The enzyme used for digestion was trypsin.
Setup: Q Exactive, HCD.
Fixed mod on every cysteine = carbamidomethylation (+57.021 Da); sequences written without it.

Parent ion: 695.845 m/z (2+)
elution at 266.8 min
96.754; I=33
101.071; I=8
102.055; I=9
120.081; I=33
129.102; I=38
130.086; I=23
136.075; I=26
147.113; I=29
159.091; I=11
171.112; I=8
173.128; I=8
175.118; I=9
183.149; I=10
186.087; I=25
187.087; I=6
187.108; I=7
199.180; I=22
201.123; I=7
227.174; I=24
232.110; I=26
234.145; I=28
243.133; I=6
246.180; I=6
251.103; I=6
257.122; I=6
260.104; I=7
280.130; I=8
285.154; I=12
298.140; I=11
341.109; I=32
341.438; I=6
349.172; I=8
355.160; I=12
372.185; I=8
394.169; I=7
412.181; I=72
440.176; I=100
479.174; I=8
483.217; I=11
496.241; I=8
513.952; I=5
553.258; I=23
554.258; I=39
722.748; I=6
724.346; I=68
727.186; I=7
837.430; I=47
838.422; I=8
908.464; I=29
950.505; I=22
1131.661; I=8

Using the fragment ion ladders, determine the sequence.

With m/z 695.845 and charge 2+, the precursor has a neutral mass of 1389.675 Da.

y ions read from the C-terminal end; the starting point is water plus a proton (19.018):
y1 147.113: +128.095 = K
y2 234.145: +87.032 = S
y3 349.172: +115.027 = D
y4 496.241: +147.069 = F
y6 724.346: +228.105 = tentatively D + L/I, or E + V, or M + P, or N + N, order unknown
y7 837.430: +113.084 = L/I
y8 908.464: +71.034 = A
Subtracting the last y ion from MH+: 482.22 = an unread stretch

For the b series, read from the N-terminus and start from a proton (1.007):
b ion 298.140: +297.133 = an unread stretch
b ion 355.160: +57.020 = G
b ion 483.217: +128.057 = Q
b ion 554.258: +71.041 = A

Combined: [gap 297.133]GQAL[gap 228.105]FDSK. These steps give only the mass of each gap. Leu and Ile weigh the same, so both are written L.

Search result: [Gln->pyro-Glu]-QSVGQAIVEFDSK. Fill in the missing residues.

[Gln->pyro-Glu]-QSV accounts for the 297.133 gap (calc. 297.132).
VE accounts for the 228.105 gap (calc. 228.111).
Peptide mass: 1389.678 Da (calculated).

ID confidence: confident
Annotated peaks:
101.07  immonium Q
102.06  immonium E
120.08  immonium F
129.10  y1-H2O
130.09  y1-NH3
147.11  y1
234.15  y2
257.12  internal-GQA
280.13  b3-H2O
285.15  internal-VGQ
298.14  b3
349.17  y3
355.16  b4
372.19  internal-SVGQ
479.17  internal-EFDS
483.22  b5
496.24  y4
554.26  b6
724.35  y6
837.43  y7
908.46  y8